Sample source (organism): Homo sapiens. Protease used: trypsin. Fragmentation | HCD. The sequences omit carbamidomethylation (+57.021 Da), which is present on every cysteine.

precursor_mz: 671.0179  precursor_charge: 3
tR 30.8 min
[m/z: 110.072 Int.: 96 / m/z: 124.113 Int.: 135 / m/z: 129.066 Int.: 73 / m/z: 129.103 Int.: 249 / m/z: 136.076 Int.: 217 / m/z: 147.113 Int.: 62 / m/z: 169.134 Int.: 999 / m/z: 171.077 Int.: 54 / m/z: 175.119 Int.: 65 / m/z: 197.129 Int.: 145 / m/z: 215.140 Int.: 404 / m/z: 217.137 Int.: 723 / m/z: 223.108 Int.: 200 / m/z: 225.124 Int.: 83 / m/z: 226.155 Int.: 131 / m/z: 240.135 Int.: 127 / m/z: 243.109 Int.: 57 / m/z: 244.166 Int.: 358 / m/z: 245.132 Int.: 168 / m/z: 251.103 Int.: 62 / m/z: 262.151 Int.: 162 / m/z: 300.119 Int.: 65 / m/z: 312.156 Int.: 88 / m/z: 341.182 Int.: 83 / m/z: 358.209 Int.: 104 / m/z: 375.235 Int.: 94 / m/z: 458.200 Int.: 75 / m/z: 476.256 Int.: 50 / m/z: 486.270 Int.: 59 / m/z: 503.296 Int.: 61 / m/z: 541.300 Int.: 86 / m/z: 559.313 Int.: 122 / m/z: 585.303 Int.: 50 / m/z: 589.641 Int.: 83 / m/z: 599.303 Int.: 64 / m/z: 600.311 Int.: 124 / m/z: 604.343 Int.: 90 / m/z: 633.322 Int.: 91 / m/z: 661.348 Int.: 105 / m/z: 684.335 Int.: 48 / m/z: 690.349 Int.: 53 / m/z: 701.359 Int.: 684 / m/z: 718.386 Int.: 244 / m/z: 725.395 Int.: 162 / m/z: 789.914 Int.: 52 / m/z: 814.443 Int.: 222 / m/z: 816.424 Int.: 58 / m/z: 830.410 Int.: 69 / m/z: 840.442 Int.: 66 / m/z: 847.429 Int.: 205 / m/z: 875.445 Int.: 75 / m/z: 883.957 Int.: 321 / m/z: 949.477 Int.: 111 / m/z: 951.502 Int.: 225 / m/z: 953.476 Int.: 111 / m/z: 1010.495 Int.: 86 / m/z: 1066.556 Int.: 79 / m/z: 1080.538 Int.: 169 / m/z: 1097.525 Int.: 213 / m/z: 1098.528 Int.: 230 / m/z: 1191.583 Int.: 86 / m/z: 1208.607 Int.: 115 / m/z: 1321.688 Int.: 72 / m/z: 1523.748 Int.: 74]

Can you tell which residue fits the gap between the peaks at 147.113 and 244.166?
The observed gap, 97.053, agrees with the residue mass of proline (P), 97.053.

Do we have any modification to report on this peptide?
No modification to report.

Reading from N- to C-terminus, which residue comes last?
Lysine, written K.

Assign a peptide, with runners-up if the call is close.
IMSTEKIQEHITNQNPK
ID confidence: 99%

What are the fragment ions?
  147.113 y1
  244.166 y2
  358.209 y3
  486.270 y4
  600.311 y5
  701.359 y6
  814.443 y7
  951.502 y8
  476.256 y8 2+
  1080.538 y9
  1208.607 y10
  1321.688 y11
  661.348 y11 2+
  725.395 y12 2+
  789.914 y13 2+
  840.442 y14 2+
  883.957 y15 2+
  589.641 y15 3+
  949.477 y16 2+
  633.322 y16 3+
  245.132 b2
  690.349 b6
  599.303 b10 2+
  129.103 y1-H2O
  226.155 y2-H2O
  341.182 y3-NH3
  684.335 y6-NH3
  1191.583 y10-NH3
  217.137 a2
  197.129 IT-H2O internal
  215.140 IT internal
  243.109 NQ internal
  458.200 TNQN internal
  110.072 imm(H)